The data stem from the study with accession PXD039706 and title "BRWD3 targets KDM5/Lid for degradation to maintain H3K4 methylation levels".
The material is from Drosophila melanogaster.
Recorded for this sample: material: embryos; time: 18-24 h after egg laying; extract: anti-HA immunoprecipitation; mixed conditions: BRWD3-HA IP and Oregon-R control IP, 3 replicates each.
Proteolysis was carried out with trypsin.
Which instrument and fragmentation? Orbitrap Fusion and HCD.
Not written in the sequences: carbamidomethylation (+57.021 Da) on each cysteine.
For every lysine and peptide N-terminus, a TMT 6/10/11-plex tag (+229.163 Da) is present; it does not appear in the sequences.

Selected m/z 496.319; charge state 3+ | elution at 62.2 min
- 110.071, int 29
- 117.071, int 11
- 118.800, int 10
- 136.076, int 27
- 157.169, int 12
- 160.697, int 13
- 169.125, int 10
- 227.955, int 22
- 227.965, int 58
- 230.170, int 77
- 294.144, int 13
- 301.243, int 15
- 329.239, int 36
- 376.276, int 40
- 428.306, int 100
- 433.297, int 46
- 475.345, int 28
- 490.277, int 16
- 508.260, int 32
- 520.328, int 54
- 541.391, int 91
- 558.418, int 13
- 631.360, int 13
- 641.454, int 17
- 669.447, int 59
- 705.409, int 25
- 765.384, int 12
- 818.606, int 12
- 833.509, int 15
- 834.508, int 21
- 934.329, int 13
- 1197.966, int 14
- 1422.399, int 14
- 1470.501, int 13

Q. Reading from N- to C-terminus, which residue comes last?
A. K = lysine.

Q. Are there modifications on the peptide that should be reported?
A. No, none to report.

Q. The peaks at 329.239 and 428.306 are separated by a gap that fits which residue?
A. Gap 99.067: valine (V), residue mass 99.068.

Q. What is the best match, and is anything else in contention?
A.
#1 VVIQLGQSGK, probability 99%

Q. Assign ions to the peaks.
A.
  428.306 b2
  541.391 b3
  230.170 cleaved tag
  669.447 b4
  520.328 y3
  433.297 y2
  376.276 y1
  329.239 b1
  705.409 y5
  641.454 a4
  301.243 a1
  631.360 y4-17

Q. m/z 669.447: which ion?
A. The peak at m/z 669.447 is b4: the first 4 residues (VVIQ), charge 1+.

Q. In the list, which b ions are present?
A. b1, b2, b3 and b4.

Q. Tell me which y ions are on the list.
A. y1, y2, y3 and y5.